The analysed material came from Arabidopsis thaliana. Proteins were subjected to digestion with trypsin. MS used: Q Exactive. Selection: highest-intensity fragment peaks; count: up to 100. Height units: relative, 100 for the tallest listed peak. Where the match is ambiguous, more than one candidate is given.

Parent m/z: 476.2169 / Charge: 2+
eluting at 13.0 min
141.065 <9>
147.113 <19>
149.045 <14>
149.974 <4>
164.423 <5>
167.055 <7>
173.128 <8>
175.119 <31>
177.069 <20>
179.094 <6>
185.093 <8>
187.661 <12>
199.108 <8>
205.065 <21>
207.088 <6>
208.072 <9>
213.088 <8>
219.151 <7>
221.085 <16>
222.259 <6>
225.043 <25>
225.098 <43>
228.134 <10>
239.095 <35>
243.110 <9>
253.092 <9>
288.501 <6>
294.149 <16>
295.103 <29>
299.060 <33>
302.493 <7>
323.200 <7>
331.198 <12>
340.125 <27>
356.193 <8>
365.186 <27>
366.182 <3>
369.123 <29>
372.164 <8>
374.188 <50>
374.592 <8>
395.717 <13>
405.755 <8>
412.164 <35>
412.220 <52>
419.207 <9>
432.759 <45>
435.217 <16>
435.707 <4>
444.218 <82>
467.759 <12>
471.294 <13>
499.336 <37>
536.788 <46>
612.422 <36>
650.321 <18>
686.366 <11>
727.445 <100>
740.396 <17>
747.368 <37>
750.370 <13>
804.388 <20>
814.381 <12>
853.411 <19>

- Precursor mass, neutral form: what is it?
  First m/z − 1.00728, then × 2: 950.419 Da.

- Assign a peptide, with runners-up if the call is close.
  M[Oxidation]GPDAVAM[Oxidation]K (very high)

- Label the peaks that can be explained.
  141.065 b2-64
147.113 y1
177.069 a2
205.065 b2
294.149 y2
365.186 y3
374.188 y7^2
444.218 parent-64^2
471.294 y5-64
650.321 y6
740.396 y8-64
747.368 y7
804.388 y8
Looks chimeric with: SHDLPVKR (2+, m/z 476.27): y1 175.119, b2 225.098, b3 340.125, y4 499.336, y5 612.422, y6 727.445